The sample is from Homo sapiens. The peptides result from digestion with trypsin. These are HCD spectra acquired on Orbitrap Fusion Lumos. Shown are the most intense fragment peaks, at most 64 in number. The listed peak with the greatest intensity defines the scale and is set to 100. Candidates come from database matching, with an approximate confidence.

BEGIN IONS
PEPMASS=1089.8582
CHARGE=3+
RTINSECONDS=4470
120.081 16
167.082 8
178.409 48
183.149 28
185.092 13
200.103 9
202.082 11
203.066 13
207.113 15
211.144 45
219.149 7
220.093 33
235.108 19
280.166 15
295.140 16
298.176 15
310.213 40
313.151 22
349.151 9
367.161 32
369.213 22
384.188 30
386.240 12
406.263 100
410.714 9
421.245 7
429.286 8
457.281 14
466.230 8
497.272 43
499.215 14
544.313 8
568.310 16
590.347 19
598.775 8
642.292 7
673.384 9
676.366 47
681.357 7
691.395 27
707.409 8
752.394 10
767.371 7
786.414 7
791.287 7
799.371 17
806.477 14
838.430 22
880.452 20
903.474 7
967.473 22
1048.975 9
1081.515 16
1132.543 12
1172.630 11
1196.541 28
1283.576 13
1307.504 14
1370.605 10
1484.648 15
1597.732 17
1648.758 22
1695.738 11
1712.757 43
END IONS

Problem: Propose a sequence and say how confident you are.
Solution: [TMTpro]-TPSTM[Oxidation]ENDSSNLDPSQAPSLAQPLVFSN - confident

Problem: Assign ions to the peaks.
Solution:
imm F	120.08
int PS-H2O	167.08
int PL-CO	183.15
int PS	185.09
int QA	200.10
y2-H2O	202.08
y2-NH3	203.07
int FS-CO	207.11
int PL	211.14
y2	220.09
int FS	235.11
int PSL-H2O	280.17
int PSQ-H2O	295.14
int PSL	298.18
int PLV	310.21
int PSQ	313.15
y3-H2O	349.15
y3	367.16
int APSL	369.21
int PSQA	384.19
b1	406.26
int PLVF	457.28
y4	466.23
int PSLAQ	497.27
int PLVFS	544.31
b3	590.35
b4-H2O	673.38
y6	676.37
b4	691.40
y7-H2O	786.41
b5	838.43
b6-CH4SO	903.47
b6	967.47
b7	1081.52
b8-CH4SO	1132.54
y11	1172.63
b8	1196.54
b9	1283.58
b10	1370.61
b11	1484.65
b12	1597.73
b13-CH4SO	1648.76
b13-NH3	1695.74
b13	1712.76

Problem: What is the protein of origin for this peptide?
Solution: Ubiquitin-associated protein 2-like (UBAP2L, Q14157), residues 291 to 318.

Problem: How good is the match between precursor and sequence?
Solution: A theoretical m/z of 1089.8597 puts the error at -1.4 ppm.

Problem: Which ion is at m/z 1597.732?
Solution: The signal at m/z 1597.732 is annotated b12: the first 12 residues (TPSTMENDSSNL), charge 1+.

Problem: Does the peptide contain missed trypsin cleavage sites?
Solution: Count: 0.